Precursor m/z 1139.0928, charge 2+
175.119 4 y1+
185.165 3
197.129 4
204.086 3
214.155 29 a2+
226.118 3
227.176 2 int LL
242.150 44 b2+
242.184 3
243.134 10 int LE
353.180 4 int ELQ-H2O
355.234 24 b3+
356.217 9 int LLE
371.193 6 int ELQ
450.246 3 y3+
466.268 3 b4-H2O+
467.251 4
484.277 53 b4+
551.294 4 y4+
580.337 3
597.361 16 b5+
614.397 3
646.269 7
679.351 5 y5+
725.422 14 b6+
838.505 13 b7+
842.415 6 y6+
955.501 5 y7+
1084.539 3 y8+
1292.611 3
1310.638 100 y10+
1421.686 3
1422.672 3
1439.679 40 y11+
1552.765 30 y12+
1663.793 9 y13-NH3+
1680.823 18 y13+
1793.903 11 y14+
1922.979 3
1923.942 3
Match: [+57.0215]-ALLELQLEPEELYQTFQR
How sure: speculative
Other possibilities: [+57.0215]-ALLELQLEPEEIYQTFQR - speculative
Measured neutral mass: 2276.171 Da

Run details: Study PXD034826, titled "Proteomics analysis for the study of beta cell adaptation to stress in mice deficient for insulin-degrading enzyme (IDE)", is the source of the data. Organism: Mus musculus. Recorded for this sample: strain: NOD; material: pancreatic islets. The protease here was trypsin. Data were collected on timsTOF. Processing: isotope clusters collapsed and converted to charge 1; other peaks left as measured.